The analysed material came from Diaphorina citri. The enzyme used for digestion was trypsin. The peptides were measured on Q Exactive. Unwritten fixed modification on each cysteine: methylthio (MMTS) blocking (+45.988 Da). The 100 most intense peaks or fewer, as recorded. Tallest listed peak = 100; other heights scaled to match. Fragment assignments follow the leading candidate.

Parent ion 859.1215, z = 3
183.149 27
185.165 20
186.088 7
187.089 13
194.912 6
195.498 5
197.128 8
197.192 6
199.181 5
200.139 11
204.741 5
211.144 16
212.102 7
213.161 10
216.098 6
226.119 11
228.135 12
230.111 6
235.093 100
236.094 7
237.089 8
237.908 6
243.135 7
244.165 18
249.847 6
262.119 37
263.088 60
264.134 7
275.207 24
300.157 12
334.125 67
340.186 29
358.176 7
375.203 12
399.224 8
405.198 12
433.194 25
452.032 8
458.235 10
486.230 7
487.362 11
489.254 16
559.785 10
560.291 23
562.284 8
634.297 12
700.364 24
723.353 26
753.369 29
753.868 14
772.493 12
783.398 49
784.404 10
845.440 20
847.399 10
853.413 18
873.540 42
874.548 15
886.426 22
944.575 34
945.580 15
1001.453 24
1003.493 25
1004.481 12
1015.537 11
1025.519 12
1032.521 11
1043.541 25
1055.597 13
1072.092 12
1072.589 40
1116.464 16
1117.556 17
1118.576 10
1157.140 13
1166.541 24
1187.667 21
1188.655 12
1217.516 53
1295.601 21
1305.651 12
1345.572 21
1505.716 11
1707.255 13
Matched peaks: 275.207 is y2 +KK, 487.362 is y4 +IV, 772.493 is y7 +GVE, 873.540 is y8 +T, 944.575 is y9 +A, 1187.667 is y11 +DQ, 1015.537 is y19++, 1072.092 is y20++ +L, 1157.140 is y22++ +AV, 263.088 is b2 +CI, 334.125 is b3 +A, 433.194 is b4 +V, 1055.597 is y10-NH3, 235.093 is a2, 405.198 is a4, 212.102 is int ATG-H2O, 230.111 is int ATG, 399.224 is int AVLD, 236.094 is a2 isotope, 874.548 is y8 isotope, 945.580 is y9 isotope
Possible identities:
1. CIAVLDKLETANADQATGVEIVKK (confidence 0.90)
Modifications: only the fixed ones
Chemical formula: C110H191N29O37S2
Mass error: +1.1 ppm
Matched intensity: 34%
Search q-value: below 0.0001
Residues whose order the peaks leave open: C1-I2, D6-A13, D14-Q15, G18-E20, I21-V22